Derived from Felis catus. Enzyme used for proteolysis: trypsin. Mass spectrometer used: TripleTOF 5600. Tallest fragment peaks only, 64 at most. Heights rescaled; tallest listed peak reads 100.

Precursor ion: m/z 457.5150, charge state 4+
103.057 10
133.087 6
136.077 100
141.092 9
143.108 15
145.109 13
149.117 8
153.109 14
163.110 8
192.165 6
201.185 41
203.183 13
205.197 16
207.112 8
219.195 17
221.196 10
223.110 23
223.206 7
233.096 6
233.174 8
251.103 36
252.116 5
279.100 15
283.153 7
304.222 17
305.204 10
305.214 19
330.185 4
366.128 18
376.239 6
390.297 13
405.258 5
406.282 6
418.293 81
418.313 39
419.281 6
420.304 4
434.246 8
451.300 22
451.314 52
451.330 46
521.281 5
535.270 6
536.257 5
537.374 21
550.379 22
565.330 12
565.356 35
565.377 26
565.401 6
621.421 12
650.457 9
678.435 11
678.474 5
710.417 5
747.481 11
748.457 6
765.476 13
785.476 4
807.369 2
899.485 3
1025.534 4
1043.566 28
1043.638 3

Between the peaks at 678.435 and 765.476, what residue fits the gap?
Gap 87.041: serine (S), residue mass 87.032.

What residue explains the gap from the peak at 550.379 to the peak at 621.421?
The difference is 71.042, which corresponds to alanine (A), residue mass 71.037.

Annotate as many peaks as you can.
ion	m/z
imm. Y	136.077
int SYD	366.128
a1	390.297
b1	418.293
y1	451.314
a2	537.374
y2	550.379
b2	565.356
y3	621.421
a3	650.457
b3	678.435
b4	765.476
b6-18	1025.534
b6	1043.566

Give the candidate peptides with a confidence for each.
1) [+304.2054]-LFLSYDYAVK[+304.2054] (99%)

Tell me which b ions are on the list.
b1, b2, b3, b4 and b6.